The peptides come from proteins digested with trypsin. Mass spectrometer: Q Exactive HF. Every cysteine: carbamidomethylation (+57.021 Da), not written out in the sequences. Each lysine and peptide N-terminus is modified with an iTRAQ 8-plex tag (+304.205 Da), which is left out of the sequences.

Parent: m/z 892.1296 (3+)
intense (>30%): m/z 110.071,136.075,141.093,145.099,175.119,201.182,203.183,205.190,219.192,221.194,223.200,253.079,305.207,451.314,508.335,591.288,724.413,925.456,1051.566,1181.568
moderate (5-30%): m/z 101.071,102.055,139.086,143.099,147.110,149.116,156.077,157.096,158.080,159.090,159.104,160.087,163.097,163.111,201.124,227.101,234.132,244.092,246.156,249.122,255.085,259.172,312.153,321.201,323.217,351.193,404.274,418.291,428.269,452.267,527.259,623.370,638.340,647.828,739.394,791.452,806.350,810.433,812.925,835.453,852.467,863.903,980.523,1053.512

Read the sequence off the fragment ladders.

The precursor appears at m/z 892.1296 with charge 3+; its neutral mass is 2673.367 Da.

The y series goes from the C-terminus, and its starting value is water plus a proton (19.018):
y1 451.314: +432.296 = K(+304.21)
y2 508.335: +57.021 = G
y3 623.370: +115.035 = D
y4 724.413: +101.043 = T
y5 852.467: +128.054 = Q
y6 980.523: +128.056 = Q
y7 1051.566: +71.043 = A
Last y ion to MH+: 1622.81 = an open gap

Reading from the N-terminal end, the b series starts at a proton (1.007):
b? 638.340: +637.333 = a gap that may be M(+15.99) + W, after taking off the terminal +304.21 (this step gives no order)
b? 739.394: +101.054 = T
b? 810.433: +71.039 = A
b? 925.456: +115.023 = D
b? 1053.512: +128.056 = Q
b? 1181.568: +128.056 = Q

b 1181.568 plus y 1051.566 differs from the neutral mass plus two protons by 442.25 = an open gap

These singly charged ions give only part of the sequence: {637.333}TADQQ{442.25}AQQTDGK.

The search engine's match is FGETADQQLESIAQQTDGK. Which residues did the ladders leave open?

The gap of 637.333 is [iTRAQ8plex]-FGE, calculated 637.338.
The gap of 442.25 is LESI, calculated 442.243.
Calculated mass 2673.371 Da; observed 2673.367 Da.

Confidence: confident
Peak annotations:
immonium Q: 101.071
immonium E: 102.055
y2-17^2: 246.156
y1: 451.314
y2: 508.335
y3: 623.370
b3: 638.340
y4: 724.413
b4: 739.394
b5: 810.433
y5-17: 835.453
y5: 852.467
b6: 925.456
y6: 980.523
y7: 1051.566
b7: 1053.512
b8: 1181.568